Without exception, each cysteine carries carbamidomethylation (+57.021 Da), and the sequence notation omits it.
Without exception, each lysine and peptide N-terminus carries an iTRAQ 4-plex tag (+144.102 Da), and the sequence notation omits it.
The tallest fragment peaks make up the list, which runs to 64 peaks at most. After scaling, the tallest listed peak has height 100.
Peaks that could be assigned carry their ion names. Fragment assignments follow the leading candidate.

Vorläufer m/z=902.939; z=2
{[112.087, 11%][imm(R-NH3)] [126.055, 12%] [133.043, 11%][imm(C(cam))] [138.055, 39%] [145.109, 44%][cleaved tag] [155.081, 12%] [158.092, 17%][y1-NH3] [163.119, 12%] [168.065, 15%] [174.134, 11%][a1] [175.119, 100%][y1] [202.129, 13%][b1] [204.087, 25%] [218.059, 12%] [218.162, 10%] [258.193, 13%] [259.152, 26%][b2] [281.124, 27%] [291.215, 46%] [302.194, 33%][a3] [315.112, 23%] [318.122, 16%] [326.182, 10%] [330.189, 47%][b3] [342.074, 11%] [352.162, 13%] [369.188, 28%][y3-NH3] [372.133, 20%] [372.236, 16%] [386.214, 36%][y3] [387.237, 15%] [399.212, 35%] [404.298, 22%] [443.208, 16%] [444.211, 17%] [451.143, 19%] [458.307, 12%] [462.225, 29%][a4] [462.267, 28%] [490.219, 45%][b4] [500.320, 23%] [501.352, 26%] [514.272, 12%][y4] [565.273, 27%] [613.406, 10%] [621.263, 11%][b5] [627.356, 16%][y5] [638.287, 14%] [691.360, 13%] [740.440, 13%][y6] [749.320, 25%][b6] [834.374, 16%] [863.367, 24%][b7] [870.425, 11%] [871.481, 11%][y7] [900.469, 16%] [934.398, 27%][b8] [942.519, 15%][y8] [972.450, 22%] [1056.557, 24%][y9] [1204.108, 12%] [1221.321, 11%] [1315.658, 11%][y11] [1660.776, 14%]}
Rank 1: GGACMQNAMLLQPNR
Conf.: 99%
Modifications: only the fixed ones; Calculated monoisotopic mass: 1803.8664 Da; Intensity explained: 47%; Bonds covered: 13 of 14; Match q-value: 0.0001; Taxon: Mus musculus

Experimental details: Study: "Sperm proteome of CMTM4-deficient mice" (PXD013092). The sample was obtained from Mus musculus. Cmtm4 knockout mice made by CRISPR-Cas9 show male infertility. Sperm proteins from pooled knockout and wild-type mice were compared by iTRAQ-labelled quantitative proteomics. Sample details: material: sperm; itraq mix: Cmtm4 knockout and wild type. Peptides were generated by digestion with trypsin. Data acquired on Q Exactive.